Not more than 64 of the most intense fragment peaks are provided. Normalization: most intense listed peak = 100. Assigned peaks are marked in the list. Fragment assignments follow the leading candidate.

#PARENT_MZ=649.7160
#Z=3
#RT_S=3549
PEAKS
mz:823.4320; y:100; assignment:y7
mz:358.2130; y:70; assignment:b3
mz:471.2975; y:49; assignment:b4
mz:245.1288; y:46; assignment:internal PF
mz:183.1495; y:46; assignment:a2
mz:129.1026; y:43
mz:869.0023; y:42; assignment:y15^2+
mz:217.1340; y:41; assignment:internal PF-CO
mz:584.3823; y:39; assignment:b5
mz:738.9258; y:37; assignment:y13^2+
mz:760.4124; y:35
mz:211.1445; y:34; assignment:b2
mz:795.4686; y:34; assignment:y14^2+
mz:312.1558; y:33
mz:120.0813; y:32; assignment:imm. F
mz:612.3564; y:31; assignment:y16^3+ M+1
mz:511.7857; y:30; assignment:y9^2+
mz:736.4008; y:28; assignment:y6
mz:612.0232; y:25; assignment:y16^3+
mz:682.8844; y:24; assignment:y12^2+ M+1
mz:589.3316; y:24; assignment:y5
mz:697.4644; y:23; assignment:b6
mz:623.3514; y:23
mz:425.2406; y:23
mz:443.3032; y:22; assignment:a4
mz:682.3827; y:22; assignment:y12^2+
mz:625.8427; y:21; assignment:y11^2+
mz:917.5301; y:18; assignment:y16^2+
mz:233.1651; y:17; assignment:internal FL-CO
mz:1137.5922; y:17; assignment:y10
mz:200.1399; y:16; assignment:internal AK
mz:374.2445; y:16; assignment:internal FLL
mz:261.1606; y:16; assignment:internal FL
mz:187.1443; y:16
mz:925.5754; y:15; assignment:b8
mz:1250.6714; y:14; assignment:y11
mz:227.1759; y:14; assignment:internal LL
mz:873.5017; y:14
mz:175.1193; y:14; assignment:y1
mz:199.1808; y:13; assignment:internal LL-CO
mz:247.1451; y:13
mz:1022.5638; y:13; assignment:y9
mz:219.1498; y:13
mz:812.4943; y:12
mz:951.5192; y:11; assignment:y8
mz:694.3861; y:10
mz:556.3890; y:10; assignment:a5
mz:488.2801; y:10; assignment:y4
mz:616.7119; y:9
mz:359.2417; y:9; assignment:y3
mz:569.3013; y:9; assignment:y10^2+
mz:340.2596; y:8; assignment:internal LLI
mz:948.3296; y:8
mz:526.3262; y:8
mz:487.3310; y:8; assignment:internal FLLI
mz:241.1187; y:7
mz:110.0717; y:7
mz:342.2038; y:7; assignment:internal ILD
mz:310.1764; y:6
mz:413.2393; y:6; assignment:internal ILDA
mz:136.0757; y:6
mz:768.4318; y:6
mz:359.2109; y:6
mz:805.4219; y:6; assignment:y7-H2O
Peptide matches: {"LPFLLILDAKSFTELAR": "confident"}
Modified residues: none; Calculated monoisotopic mass: 1946.1241 Da; Intensity explained: 78%; Source protein: Beta,beta-carotene 15,15'-dioxygenase (BCO1, Q9HAY6); Species: Homo sapiens; Precursor neutral mass: 1946.126 Da

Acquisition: Sample from Homo sapiens. The protease used was trypsin. The spectra were recorded with HCD fragmentation.